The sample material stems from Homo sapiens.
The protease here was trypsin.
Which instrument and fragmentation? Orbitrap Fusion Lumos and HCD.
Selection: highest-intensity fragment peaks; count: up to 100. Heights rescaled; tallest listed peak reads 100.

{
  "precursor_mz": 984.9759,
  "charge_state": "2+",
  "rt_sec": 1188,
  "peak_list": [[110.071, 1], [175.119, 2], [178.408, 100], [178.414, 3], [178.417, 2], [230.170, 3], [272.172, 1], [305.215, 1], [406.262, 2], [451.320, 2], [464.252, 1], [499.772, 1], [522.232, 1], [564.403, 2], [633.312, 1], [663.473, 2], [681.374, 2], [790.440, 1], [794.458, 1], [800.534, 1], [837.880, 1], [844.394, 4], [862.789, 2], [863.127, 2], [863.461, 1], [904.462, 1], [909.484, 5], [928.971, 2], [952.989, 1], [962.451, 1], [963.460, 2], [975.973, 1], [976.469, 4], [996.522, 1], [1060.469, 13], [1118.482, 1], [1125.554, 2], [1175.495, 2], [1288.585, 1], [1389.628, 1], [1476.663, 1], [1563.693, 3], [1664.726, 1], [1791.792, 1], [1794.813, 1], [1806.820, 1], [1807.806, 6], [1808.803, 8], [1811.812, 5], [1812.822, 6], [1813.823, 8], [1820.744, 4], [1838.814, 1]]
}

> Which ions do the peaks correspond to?
175.12: y1, 305.22: tag ion, 406.26: b1, 522.23: y4-NH3, 681.37: b4, 794.46: b5, 844.39: y7, 909.48: b6, 975.97: precursor-H2O++, 976.47: precursor-NH3++, 996.52: b7, 1060.47: y9, 1125.55: b8, 1175.50: y10, 1288.59: y11, 1389.63: y12, 1476.66: y13, 1563.69: y14

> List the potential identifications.
(+304.21)-TSSTLDSEGTFNSYR (99%)

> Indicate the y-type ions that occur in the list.
y1, y7, y9, y10, y11, y12, y13 and y14.

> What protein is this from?
TBC1 domain family member 5 (TBC1D5, Q92609), residues 42 to 56.

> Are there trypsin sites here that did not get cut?
There are none.

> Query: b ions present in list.
b1, b4, b5, b6, b7 and b8.